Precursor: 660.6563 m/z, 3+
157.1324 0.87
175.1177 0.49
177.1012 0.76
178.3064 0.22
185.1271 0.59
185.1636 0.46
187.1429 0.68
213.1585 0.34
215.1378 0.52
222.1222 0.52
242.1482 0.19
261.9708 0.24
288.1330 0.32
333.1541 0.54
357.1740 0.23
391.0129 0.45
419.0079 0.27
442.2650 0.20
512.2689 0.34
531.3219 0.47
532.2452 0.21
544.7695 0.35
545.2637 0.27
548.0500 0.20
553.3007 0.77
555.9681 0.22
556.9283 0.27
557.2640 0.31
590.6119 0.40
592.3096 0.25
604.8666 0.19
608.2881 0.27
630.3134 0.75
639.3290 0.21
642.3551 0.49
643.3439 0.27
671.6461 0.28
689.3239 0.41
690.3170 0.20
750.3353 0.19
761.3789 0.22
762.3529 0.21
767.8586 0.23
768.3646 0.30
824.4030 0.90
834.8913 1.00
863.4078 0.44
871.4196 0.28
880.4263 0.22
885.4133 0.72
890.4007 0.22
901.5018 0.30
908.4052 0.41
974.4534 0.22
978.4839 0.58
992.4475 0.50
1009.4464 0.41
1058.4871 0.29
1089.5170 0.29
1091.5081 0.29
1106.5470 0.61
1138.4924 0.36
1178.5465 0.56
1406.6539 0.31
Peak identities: 177.1012 a1; 333.1541 b2; 357.1740 internal IQD; 557.2640 b4-17; 689.3239 b5; 762.3529 y6; 767.8586 y13(2+); 768.3646 y13(2+) 13C; 824.4030 y14(2+); 863.4078 y7; 871.4196 b7-18; 908.4052 b15-18(2+); 992.4475 y8; 1091.5081 y9; 1178.5465 y10; 1406.6539 y12
Leading candidate: (+57.02)-FQIQDISVETEDNKEK - 55%
Precursor neutral mass: 1978.947 Da

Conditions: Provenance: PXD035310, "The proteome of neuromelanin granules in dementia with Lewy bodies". Sampled organism(s): Homo sapiens. Digestion enzyme: trypsin. Measured on Orbitrap Fusion Lumos (HCD).